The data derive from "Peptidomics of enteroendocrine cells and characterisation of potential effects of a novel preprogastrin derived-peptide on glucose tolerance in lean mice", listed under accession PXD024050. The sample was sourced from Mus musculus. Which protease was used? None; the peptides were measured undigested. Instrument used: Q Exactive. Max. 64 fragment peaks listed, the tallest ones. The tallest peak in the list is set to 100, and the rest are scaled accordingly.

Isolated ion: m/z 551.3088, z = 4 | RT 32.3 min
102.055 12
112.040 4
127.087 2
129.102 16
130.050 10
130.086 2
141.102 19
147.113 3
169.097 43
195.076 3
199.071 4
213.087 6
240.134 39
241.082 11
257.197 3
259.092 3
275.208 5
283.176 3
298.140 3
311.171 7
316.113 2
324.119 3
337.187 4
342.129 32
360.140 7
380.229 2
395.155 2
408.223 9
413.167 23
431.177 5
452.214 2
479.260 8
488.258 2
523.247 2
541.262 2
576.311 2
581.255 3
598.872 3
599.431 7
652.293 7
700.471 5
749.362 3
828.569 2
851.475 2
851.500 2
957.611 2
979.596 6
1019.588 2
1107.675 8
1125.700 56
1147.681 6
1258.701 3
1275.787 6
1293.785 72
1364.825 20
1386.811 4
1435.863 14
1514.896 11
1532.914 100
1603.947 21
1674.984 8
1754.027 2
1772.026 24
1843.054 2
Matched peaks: y1 147.113, y2 275.208, y5 599.431, y6 700.471, y7 828.569, y8 957.611, y10 1125.700, y11++ 598.872, y12 1293.785, y13 1364.825, y14 1435.863, y15 1532.914, y16 1603.947, y17 1674.984, y18 1772.026, b1 130.050, b2 259.092, b3 360.140, b4 431.177, y1-H2O 129.102, y1-NH3 130.086, y2-H2O 257.197, y10-H2O 1107.675, y12-H2O 1275.787, y15-H2O 1514.896, y18-H2O 1754.027, b2-H2O 241.082, b3-H2O 342.129, b4-H2O 413.167, b6-H2O 581.255, b7-H2O 652.293, a1 102.055, internal AP-CO 141.102, internal AP 169.097, internal APA 240.134, internal PAE 298.140, internal APAA 311.171, internal PAAP 337.187, internal PAAPA 408.223, internal PAAPAA 479.260
Candidates:
1. (+42.01)-SETAPAAPAAPAPAEKTPVKKK (99%)
PTMs: acetylation on the N-terminus
Formula: C98H164N26O31
Theoretical neutral mass: 2201.2056 Da
Share of listed intensity explained: 90%
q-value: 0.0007
Protein: Histone H1.4 (H1-4, P43274)
Protein positions: 2-23
Taxon: Mus musculus
Neutral mass: 2201.206 Da
Residues the ladder does not order: P13-A14, P18-K20